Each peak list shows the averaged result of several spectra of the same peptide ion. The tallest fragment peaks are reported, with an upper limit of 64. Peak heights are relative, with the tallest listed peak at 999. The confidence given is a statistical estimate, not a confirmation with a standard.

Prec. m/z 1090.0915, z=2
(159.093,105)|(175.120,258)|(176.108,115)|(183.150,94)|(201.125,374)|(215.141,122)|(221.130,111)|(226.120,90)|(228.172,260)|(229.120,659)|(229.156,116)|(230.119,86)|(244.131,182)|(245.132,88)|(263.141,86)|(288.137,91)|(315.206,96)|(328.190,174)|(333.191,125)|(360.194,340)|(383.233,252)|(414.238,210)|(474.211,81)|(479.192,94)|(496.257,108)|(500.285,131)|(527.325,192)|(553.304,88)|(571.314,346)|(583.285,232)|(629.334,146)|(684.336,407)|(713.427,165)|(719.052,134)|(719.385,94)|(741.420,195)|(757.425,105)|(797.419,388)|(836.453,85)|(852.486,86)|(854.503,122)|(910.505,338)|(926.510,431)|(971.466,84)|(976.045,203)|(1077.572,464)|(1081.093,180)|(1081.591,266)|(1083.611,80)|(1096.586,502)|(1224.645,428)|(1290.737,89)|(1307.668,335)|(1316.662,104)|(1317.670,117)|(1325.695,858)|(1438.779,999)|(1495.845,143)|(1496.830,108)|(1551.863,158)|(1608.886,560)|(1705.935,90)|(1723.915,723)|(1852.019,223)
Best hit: DIVKDGILTQWLLTSYSAR, secure, 99%
Mods: none; Calculated monoisotopic mass: 2178.1685 Da; Share of listed intensity explained: 72%; Backbone bonds with an ion: 16 of 18; Order taken from the database: D1-I2, S17-A18
Matched peaks:
m/z 1438.779: y12
m/z 1325.695: y11
m/z 1723.915: y15
m/z 229.120: b2
m/z 1608.886: y14
m/z 1096.586: y9
m/z 926.510: y16²⁺
m/z 1224.645: y10
m/z 684.336: y6
m/z 797.419: y7
m/z 201.125: a2
m/z 571.314: b5
m/z 910.505: y8
m/z 1081.591: precursor-NH3²⁺
m/z 228.172: internal VK
m/z 175.120: y1
m/z 583.285: y5
m/z 1852.019: y16
m/z 414.238: internal KDGI
m/z 976.045: y17²⁺
m/z 741.420: b7
m/z 244.131: internal KD
m/z 1081.093: precursor-H2O²⁺
m/z 328.190: b3
m/z 713.427: a7
m/z 1551.863: y13
m/z 333.191: y3
m/z 854.503: b8
m/z 215.141: internal LT
m/z 496.257: y4
m/z 159.093: imm(W)
m/z 553.304: b5-H2O
m/z 230.119: internal TQ
m/z 1083.611: b10

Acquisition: Material from Escherichia coli was analysed. Acquired with HCD fragmentation.